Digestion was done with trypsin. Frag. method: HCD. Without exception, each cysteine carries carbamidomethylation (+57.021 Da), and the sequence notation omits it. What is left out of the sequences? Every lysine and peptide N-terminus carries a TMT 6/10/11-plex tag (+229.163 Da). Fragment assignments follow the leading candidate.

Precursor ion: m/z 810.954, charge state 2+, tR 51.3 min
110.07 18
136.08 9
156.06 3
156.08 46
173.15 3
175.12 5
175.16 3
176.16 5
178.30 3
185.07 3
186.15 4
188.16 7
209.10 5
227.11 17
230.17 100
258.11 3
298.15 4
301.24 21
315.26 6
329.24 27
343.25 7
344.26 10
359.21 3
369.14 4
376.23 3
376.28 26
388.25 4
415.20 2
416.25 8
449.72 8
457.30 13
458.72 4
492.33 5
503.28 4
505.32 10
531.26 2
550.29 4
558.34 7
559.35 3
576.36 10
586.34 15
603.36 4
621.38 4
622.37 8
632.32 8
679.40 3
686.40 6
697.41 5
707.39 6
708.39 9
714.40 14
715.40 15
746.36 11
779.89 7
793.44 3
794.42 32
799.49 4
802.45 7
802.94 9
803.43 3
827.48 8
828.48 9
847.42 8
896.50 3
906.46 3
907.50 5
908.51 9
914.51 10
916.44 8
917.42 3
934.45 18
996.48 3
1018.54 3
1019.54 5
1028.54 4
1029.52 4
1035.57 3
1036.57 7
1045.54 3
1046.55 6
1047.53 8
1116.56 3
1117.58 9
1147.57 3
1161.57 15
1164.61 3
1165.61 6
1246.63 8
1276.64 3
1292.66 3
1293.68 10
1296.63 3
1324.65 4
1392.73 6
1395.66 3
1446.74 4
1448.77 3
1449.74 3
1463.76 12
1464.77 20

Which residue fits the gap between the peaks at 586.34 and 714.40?
It works out to 128.06, which fits glutamine (Q) (residue mass 128.06).

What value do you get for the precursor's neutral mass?
1619.893 Da, from (m/z − 1.00728) × 2.

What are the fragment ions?
230.17 (cleaved tag) | 301.24 (a1) | 329.24 (b1) | 376.28 (y1) | 457.30 (b2) | 505.32 (y2) | 558.34 (a3) | 576.36 (y3) | 586.34 (b3) | 686.40 (a4) | 707.39 (y4) | 714.40 (b4) | 794.42 (y5) | 799.49 (a5) | 802.45 (precursor-NH3++) | 802.94 (precursor-NH3++ M+1) | 827.48 (b5) | 896.50 (b6-H2O) | 907.50 (y6) | 914.51 (b6) | 1018.54 (y7-NH3) | 1028.54 (b7-NH3) | 1035.57 (y7) | 1045.54 (b7) | 1147.57 (y8-NH3) | 1164.61 (y8) | 1292.66 (y9)

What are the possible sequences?
VQEQLSMAEK (almost certain, 99%)

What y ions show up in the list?
y1, y2, y3, y4, y5, y6, y7, y8 and y9.

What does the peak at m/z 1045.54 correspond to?
m/z 1045.54: b7, the first 7 residues (VQEQLSM), charge 1+.

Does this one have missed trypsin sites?
None were missed.